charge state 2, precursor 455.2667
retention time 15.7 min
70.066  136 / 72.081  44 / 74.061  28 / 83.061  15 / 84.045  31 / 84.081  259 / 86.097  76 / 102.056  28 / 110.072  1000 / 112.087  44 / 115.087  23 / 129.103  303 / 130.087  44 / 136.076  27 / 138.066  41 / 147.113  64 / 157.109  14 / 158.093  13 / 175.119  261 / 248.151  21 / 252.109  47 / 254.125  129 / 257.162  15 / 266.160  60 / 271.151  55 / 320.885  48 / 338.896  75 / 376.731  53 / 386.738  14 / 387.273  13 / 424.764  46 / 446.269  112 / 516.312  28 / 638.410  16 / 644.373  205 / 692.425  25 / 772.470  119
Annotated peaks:
72.081	Imm-V
84.045	Imm-E-H2O
84.081	Imm-K-NH3
86.097	Imm-L/I
102.056	Imm-E
110.072	Imm-H
112.087	Imm-R-NH3
157.109	y1-H2O
158.093	y1-NH3
175.119	y1
248.151	b2-H2O
257.162	y2-NH3
266.160	b2
386.738	y6++
387.273	y3
446.269	precursor-H2O++
516.312	y4
644.373	y5
772.470	y6
Sequence: HKQEIVR
Estimated probability: 0.99
Modified residues: none
Elemental formula: C39H68N14O11
Cleavages seen: 5 of 6
Precursor neutral mass: 908.519 Da
Residues whose order the peaks leave open: I5-V6

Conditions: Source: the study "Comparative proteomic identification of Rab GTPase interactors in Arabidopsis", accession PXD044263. The sample originates from Arabidopsis thaliana. Sample details: strain: Col-0; material: roots; treatment: naphthyl acetic acid; dose: 5 µM; time: 3 days after treatment (17 days growth); medium: 0.3x Murashige and Skoog, 1% sucrose, liquid; extract: anti-GFP co-immunoprecipitation of crosslinked microsomes. Digestion of the proteins employed trypsin. Measurements were performed with Q Exactive as the instrument.